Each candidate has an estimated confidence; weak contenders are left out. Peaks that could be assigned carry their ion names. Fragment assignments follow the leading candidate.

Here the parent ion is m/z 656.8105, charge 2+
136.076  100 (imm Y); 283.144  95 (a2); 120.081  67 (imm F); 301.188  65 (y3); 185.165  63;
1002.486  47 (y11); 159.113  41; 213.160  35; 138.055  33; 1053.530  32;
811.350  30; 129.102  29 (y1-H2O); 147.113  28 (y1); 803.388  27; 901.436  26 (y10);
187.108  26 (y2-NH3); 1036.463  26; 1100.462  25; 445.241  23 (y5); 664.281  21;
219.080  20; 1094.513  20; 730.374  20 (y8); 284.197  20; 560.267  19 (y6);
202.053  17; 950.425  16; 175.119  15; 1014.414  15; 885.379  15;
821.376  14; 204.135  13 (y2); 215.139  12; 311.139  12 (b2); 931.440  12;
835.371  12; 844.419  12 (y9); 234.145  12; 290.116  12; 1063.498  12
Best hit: FYTGNGLDGSPGK 0.99
Molecular formula: C58H85N15O20
Share of listed intensity explained: 51%

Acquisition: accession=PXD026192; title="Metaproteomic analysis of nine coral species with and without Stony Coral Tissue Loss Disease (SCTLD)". The sample: organism: Pseudodiploria strigosa; material: coral nubbin (tissue with skeleton). Enzyme: trypsin. Acquisition instrument: Orbitrap Fusion Lumos.